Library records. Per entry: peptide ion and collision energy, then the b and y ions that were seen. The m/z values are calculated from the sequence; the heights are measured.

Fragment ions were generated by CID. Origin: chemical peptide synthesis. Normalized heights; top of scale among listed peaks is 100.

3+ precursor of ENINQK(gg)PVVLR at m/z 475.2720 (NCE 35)
	583.393 -> 100 <y5>
	292.200 -> 41 <y5^2>
	421.212 -> 19 <b6^2>
	413.269 -> 14 <y6^2>
	534.320 -> 10 <y8^2>
	387.271 -> 8 <y3>
	599.278 -> 8 <b5>
	486.340 -> 6 <y4>
	590.862 -> 5 <y9^2>
	841.416 -> 3 <b6>
	244.093 -> 1 <b2>
	288.203 -> 1 <y2>
	357.177 -> 1 <b3>

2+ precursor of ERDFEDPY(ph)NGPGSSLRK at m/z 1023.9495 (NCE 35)
	792.316 -> 100 <b6>
	1255.583 -> 100 <y11>
	1158.530 -> 13 <y10>
	950.897 -> 12 <b16^2>
	959.428 -> 9 <y16^2>
	677.289 -> 7 <b5>
	1370.610 -> 6 <y12>
	401.178 -> 4 <b3>
	801.458 -> 3 <y8>
	915.501 -> 3 <y9>
	1646.721 -> 3 <y14>
	548.246 -> 2 <b4>
	744.436 -> 1 <y7>
	889.369 -> 1 <b7>

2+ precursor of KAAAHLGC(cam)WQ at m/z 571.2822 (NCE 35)
	995.488 -> 100 <b9>
	498.248 -> 82 <b9^2>
	550.208 -> 52 <y4>
	592.357 -> 36 <b6>
	333.156 -> 32 <y2>
	1013.462 -> 32 <y9>
	479.272 -> 27 <b5>
	507.235 -> 25 <y9^2>
	809.409 -> 25 <b8>
	663.292 -> 20 <y5>
	800.351 -> 18 <y6>
	493.186 -> 14 <y3>
	649.378 -> 11 <b7>
	871.388 -> 11 <y7>
	942.425 -> 11 <y8>
	342.214 -> 9 <b4>
	405.208 -> 9 <b8^2>
	240.140 -> 5 <b5^2>
	271.176 -> 5 <b3>
	436.198 -> 5 <y7^2>
	471.716 -> 5 <y8^2>
	296.682 -> 2 <b6^2>
	325.193 -> 2 <b7^2>
	400.679 -> 2 <y6^2>

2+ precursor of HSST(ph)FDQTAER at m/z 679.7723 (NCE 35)
	604.305 -> 100 <y5>
	866.400 -> 86 <y7>
	225.098 -> 54 <b2>
	755.240 -> 41 <b6>
	640.213 -> 40 <b5>
	719.332 -> 40 <y6>
	1134.446 -> 34 <y9>
	476.246 -> 24 <y4>
	1221.478 -> 17 <y10>
	312.130 -> 14 <b3>
	592.716 -> 11 <b10^2>
	611.243 -> 11 <y10^2>
	375.199 -> 10 <y3>
	524.211 -> 10 <y8^2>
	883.298 -> 10 <b7>
	1047.414 -> 9 <y8>
	492.677 -> 8 <b8^2>
	378.123 -> 7 <b6^2>
	528.195 -> 7 <b9^2>
	567.727 -> 7 <y9^2>
	304.162 -> 6 <y2>
	1184.426 -> 6 <b10>
	493.144 -> 5 <b4>
	442.153 -> 4 <b7^2>
	984.346 -> 4 <b8>
	1055.383 -> 4 <b9>

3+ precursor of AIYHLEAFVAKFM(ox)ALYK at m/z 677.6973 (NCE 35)
	923.982 -> 100 <y15^2>
	773.921 -> 62 <y13^2>
	842.450 -> 58 <y14^2>
	598.335 -> 42 <b5>
	617.339 -> 32 <y10^2>
	788.401 -> 32 <y6>
	717.378 -> 24 <y12^2>
	945.483 -> 21 <b8>
	652.857 -> 20 <y11^2>
	916.496 -> 17 <y7>
	1115.588 -> 17 <b10>
	622.345 -> 15 <b11^2>
	1044.551 -> 15 <b9>
	494.297 -> 14 <y4>
	641.333 -> 14 <y5>
	543.804 -> 12 <y9^2>
	987.533 -> 12 <y8>
	727.377 -> 11 <b6>
	769.397 -> 11 <b13^2>
	798.414 -> 11 <b7>
	861.458 -> 11 <b15^2>
	942.990 -> 11 <b16^2>
	485.251 -> 9 <b4>
	522.779 -> 9 <b9^2>
	310.176 -> 8 <y2>
	458.752 -> 8 <y7^2>
	394.704 -> 5 <y6^2>
	473.245 -> 5 <b8^2>
	558.298 -> 5 <b10^2>
	804.916 -> 5 <b14^2>
	243.129 -> 3 <b4^2>
	247.652 -> 3 <y4^2>
	364.192 -> 3 <b6^2>
	423.260 -> 3 <y3>
	348.192 -> 2 <b3>
	399.711 -> 2 <b7^2>
	1086.602 -> 2 <y9>

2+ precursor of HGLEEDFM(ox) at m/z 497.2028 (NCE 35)
	828.352 -> 100 <b7>
	681.284 -> 35 <b6>
	166.053 -> 25 <y1>
	313.122 -> 23 <y2>
	437.214 -> 15 <b4>
	566.257 -> 14 <b5>
	428.149 -> 11 <y3>
	557.191 -> 6 <y4>
	219.111 -> 4 <b4^2>
	414.680 -> 3 <b7^2>
	308.172 -> 2 <b3>
	686.234 -> 2 <y5>

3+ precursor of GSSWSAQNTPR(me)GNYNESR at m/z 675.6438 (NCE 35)
	804.380 -> 100 <y14^2>
	622.294 -> 73 <b12^2>
	760.864 -> 61 <y13^2>
	553.771 -> 34 <y9^2>
	725.345 -> 25 <y12^2>
	897.419 -> 24 <y15^2>
	661.316 -> 23 <y11^2>
	604.294 -> 21 <y10^2>
	940.935 -> 10 <y16^2>
	505.204 -> 5 <b5>
	818.343 -> 5 <b8>
	576.241 -> 4 <b6>
	882.390 -> 4 <b16^2>
	919.390 -> 4 <b9>
	262.151 -> 3 <y2>
	418.172 -> 3 <b4>
	704.300 -> 2 <b7>
	593.784 -> 1 <b11^2>
	782.343 -> 1 <y6>